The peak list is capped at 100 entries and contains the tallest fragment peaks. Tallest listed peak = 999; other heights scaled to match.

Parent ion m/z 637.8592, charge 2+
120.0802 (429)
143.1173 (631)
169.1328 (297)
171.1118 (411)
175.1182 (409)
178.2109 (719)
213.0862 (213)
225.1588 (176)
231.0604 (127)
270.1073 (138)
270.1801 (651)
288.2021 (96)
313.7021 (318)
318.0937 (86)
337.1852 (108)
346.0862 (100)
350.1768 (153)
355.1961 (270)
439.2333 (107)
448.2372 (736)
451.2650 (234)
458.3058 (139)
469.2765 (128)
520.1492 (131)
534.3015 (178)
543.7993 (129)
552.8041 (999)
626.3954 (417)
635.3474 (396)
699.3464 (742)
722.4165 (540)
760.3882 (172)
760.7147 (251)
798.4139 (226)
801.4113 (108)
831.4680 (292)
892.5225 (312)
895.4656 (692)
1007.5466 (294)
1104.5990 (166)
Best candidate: AVPDGLTYGLLR
Estimated probability: 99%
Matched intensity: 34%
Cleavages seen: 7 of 11
Neutral mass: 1273.704 Da
Order not shown by the fragments: A1-V2, G5-L6, T7-Y8, G9-L10
Peak identities: 143.1173 -> a2, 171.1118 -> b2, 175.1182 -> y1, 270.1073 -> internal-PDG, 288.2021 -> y2, 458.3058 -> y4, 543.7993 -> y10-H2O²⁺, 552.8041 -> y10²⁺, 722.4165 -> y6, 892.5225 -> y8, 1007.5466 -> y9, 1104.5990 -> y10
Probable second peptide in the scan: GLVVSSDDDEPVTM[Oxidation]YLR/3 at m/z 637.97, with 270.1801 -> b3, 451.2650 -> y3, 699.3464 -> y5, 798.4139 -> y6, 895.4656 -> y7

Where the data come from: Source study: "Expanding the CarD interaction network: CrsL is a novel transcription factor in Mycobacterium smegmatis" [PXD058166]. The biological source of the sample is Mycolicibacterium smegmatis. Conditions of this sample: material: cells; genotype: CarD-FLAG; treatment: anhydrotetracycline induction; dose: 1 ng/mL anhydrotetracycline; time: stationary phase (24 h); medium: Middlebrook 7H9 with 0.2% glycerol and 0.05% Tween 80; extract: anti-FLAG immunoprecipitation eluate. The peptides come from proteins digested with trypsin. Measured on Orbitrap Fusion Lumos (HCD).